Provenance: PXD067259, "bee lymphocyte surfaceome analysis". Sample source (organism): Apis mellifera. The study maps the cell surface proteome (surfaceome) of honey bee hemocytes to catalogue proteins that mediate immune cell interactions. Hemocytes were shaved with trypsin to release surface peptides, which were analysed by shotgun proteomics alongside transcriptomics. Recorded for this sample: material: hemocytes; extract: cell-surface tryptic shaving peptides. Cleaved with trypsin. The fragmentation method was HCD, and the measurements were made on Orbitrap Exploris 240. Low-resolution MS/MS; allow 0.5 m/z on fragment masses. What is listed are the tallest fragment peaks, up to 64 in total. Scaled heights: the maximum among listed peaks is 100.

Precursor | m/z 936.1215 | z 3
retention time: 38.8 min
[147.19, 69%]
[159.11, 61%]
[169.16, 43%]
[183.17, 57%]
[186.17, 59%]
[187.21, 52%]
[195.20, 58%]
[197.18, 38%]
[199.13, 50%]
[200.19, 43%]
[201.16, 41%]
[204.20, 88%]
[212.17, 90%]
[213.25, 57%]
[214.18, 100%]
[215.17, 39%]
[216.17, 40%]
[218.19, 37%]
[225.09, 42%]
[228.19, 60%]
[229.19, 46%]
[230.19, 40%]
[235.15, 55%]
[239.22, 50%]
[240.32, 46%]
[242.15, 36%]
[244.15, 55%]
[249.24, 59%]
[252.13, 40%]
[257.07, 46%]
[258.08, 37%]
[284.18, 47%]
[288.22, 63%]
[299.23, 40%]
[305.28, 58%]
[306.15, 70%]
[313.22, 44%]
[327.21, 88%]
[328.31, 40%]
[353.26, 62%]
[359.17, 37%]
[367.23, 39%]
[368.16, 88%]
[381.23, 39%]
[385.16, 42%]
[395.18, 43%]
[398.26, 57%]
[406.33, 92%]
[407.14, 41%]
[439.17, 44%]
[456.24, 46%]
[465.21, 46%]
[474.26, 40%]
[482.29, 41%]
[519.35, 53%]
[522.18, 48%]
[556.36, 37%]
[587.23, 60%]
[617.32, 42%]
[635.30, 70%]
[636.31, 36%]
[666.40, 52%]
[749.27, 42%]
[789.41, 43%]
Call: HTEPGILSM(+15.99)ANAGPNTNGSQFFITSAK (confidence 0.90)
PTMs: oxidation on M9; Precursor error: +1.2 ppm; Intensity explained: 21%; Bonds covered: 11 of 26; Protein's organism: Apis mellifera; Observed mass: 2805.343 Da
Peak annotations: [(147.19, "y1"), (218.19, "y2"), (305.28, "y3"), (406.33, "y4"), (519.35, "y5"), (666.40, "y6"), (239.22, "b2"), (368.16, "b3"), (465.21, "b4"), (522.18, "b5"), (635.30, "b6"), (636.31, "b6 13C")]